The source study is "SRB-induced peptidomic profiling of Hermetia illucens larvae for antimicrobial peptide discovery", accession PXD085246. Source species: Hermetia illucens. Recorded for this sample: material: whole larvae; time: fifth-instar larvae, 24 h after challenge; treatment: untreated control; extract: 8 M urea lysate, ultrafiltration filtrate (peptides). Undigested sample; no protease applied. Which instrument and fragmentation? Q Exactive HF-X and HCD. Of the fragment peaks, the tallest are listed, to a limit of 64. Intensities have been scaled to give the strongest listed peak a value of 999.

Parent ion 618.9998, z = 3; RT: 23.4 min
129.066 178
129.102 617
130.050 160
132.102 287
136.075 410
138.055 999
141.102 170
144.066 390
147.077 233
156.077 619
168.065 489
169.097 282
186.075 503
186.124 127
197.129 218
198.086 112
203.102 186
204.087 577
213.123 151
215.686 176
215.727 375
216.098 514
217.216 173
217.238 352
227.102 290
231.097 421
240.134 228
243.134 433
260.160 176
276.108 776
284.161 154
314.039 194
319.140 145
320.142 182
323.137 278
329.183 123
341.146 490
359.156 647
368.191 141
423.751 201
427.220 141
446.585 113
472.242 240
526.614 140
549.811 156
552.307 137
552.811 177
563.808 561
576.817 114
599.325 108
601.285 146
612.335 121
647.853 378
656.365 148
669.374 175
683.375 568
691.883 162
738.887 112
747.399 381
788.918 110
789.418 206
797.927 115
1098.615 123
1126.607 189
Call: RAWGGKKENVPAAQTEL [secure]
Modified residues: none
Error: +1.5 ppm
Share of listed intensity explained: 30%
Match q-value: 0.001
Source protein: Fructose-bisphosphate aldolase (HERILL_LOCUS15034, A0A7R8V4G4)
Position in protein: 312-328
Species: Hermetia illucens
Order not fixed by the main ion series: R1-K6, K7-V10
Interpreted peaks:
mz,ion
132.102,y1+
656.365,b6+
1126.607,b10+
563.808,b10++
612.335,b11++
647.853,b12++
683.375,b13++
747.399,b14++
797.927,b15++
243.134,y2-H2O+
472.242,y4-H2O+
738.887,b14-NH3++
788.918,b15-H2O++
789.418,b15-NH3++
1098.615,a10+
240.134,PAA internal
341.146,QTE-H2O internal
359.156,QTE internal
368.191,PAAQ internal